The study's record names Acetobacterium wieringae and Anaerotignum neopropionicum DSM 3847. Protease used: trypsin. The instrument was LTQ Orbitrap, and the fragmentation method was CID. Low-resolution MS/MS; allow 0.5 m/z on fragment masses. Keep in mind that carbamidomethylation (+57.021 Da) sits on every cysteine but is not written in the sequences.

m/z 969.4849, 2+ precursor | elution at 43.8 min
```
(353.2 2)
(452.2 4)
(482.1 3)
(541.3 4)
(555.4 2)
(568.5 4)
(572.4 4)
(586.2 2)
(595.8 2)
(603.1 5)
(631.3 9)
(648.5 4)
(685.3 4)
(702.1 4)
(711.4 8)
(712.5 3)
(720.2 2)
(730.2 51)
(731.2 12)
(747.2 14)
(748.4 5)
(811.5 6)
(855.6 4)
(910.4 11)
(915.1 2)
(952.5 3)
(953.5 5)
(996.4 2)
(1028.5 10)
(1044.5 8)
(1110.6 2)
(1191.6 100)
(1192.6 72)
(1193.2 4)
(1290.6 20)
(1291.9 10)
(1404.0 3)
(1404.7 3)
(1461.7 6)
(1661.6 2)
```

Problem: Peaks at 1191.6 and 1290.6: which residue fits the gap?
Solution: The residue mass of valine (V) is 99.1, which matches the gap of 99.0.

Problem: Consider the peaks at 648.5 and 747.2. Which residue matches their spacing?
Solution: For a gap of 98.7, the match is valine (V), with residue mass 99.1.

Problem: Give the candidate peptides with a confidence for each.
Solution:
1. YNEAGLVPAIVQDYETR [99%]

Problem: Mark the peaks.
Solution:
568.5: y4
811.5: y6
910.4: y7
1191.6: y10
1290.6: y11
648.5: b6
747.2: b7
1028.5: b10
631.3: b6-17
730.2: b7-17
1110.6: b11-17
731.2: b7-17 13C
748.4: b7 13C
1192.6: y10 13C